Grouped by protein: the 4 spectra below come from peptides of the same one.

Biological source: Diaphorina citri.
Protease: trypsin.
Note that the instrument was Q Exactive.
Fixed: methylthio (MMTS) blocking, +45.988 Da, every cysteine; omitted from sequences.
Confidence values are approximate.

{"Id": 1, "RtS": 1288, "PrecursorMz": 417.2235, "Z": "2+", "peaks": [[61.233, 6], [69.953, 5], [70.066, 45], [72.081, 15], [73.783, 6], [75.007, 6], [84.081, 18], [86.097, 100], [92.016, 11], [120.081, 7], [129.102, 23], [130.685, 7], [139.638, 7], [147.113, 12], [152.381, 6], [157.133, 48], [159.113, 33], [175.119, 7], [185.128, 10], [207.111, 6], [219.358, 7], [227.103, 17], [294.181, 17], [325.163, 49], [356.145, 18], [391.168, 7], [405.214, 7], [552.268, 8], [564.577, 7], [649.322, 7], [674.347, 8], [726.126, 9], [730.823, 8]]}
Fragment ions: [(147.11, "y1 +K"), (294.18, "y2 +F"), (552.27, "y4 +EE"), (649.32, "y5 +P"), (325.16, "y5^2"), (185.13, "b2 +LA"), (129.10, "y1-H2O"), (405.21, "y3-H2O"), (157.13, "a2"), (227.10, "internal PE"), (356.15, "internal PEE"), (70.07, "imm P"), (84.08, "imm K-NH3"), (86.10, "imm L/I"), (120.08, "imm F")]
Peptide call: LAPEEFK
Match confidence: fairly confident, 95%

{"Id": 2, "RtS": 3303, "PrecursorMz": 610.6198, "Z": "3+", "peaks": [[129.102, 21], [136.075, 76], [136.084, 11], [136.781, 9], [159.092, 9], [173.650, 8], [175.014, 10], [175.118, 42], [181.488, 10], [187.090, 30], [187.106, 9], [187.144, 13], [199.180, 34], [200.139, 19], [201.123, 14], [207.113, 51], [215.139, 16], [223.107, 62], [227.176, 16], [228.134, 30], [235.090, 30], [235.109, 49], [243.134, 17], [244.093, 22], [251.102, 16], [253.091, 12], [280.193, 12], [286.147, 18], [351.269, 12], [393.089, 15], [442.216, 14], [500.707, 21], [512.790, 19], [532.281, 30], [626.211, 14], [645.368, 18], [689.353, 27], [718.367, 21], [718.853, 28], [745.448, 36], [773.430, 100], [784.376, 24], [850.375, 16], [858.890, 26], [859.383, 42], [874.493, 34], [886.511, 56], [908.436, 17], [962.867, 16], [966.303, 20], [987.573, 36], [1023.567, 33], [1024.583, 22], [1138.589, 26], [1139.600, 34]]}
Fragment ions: [(175.12, "y1 +R"), (532.28, "y4 +TQQ"), (645.37, "y5 +L"), (773.43, "y7 +GA"), (886.51, "y8 +L"), (1023.57, "y9 +H"), (1138.59, "y10 +D"), (784.38, "y13^2 +DQW"), (858.89, "y14^2 +C"), (286.15, "y2-NH3"), (718.37, "y12-NH3^2"), (850.38, "y14-NH3^2"), (235.09, "a2"), (393.09, "internal CDQ"), (159.09, "imm W"), (1139.60, "y10+i")]
Peptide call: ICDQWDHLGALTQQR
Match confidence: confident, 99%

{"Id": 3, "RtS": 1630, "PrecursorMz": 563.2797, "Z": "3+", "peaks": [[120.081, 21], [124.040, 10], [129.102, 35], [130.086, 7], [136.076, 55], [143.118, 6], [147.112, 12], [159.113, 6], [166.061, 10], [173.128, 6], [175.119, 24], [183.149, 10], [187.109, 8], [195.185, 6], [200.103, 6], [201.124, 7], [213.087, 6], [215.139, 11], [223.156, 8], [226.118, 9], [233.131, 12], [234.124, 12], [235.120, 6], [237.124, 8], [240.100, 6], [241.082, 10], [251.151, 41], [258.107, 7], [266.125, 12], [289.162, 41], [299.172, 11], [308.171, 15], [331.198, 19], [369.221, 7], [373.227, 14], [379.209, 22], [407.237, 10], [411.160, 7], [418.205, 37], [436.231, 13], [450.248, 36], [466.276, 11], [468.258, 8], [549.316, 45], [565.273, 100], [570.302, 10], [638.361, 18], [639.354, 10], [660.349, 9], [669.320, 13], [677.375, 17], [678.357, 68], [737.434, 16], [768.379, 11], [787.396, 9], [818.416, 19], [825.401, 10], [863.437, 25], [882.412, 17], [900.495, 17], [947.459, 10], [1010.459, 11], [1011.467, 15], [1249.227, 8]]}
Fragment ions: [(175.12, "y1 +R"), (289.16, "y2 +N"), (418.21, "y3 +E"), (565.27, "y4 +F"), (678.36, "y5 +I"), (825.40, "y6 +M(ox)"), (882.41, "y7 +G"), (1011.47, "y8 +E"), (251.15, "b2 +IH"), (379.21, "b3 +Q"), (450.25, "b4 +A"), (549.32, "b5 +V"), (677.38, "b6 +Q"), (863.44, "b8 +EG"), (818.42, "y7-CH4SO"), (947.46, "y8-CH4SO"), (660.35, "b6-NH3"), (223.16, "a2"), (200.10, "internal QA"), (240.10, "internal QE-H2O"), (258.11, "internal QE"), (266.13, "internal HQ"), (299.17, "internal QAV"), (436.23, "internal HQAV"), (120.08, "imm F")]
Peptide call: IHQAVQEGM(ox)IFENR
Match confidence: confident, 99%

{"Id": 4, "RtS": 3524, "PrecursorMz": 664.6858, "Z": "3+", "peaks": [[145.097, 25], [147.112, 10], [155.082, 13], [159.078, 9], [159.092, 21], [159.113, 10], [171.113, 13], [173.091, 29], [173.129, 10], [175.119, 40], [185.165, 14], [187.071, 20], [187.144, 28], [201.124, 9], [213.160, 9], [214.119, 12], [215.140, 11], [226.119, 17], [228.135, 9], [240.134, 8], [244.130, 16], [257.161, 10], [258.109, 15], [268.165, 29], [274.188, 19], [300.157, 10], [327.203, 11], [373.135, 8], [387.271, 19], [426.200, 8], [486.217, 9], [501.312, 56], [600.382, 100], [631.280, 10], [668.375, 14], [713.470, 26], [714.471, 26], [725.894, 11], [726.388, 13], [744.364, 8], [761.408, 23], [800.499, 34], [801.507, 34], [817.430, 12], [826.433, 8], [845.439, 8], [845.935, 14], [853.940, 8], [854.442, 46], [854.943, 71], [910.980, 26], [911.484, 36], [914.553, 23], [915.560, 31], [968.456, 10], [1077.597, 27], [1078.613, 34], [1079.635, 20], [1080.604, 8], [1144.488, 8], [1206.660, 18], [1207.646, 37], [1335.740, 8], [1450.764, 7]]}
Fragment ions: [(175.12, "y1 +R"), (274.19, "y2 +V"), (387.27, "y3 +L"), (501.31, "y4 +N"), (600.38, "y5 +V"), (713.47, "y6 +I"), (800.50, "y7 +S"), (914.55, "y8 +N"), (1077.60, "y9 +Y"), (1206.66, "y10 +E"), (853.94, "y15^2"), (173.09, "b2 +AT"), (257.16, "y2-NH3"), (845.44, "y15-NH3^2"), (155.08, "b2-H2O"), (268.17, "b3-H2O"), (631.28, "b12-H2O^2"), (145.10, "a2"), (258.11, "internal GEA"), (300.16, "internal LGE"), (327.20, "internal IVN"), (373.14, "internal GEAD"), (801.51, "y7+i"), (845.94, "y15-NH3^2+i")]
Peptide call: ATLGEADKEYNSIVNLVR
Match confidence: confident, 99%

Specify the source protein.
Alpha-actinin, sarcomeric (LOC103514051, A0A3Q0J343).

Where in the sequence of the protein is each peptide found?
ICDQWDHLGALTQQR (186-200), ATLGEADKEYNSIVNLVR (263-280), IHQAVQEGMIFENR (398-411), LAPEEFK (473-479).

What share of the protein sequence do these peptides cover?
The covered part amounts to 54 of 599 residues (9%).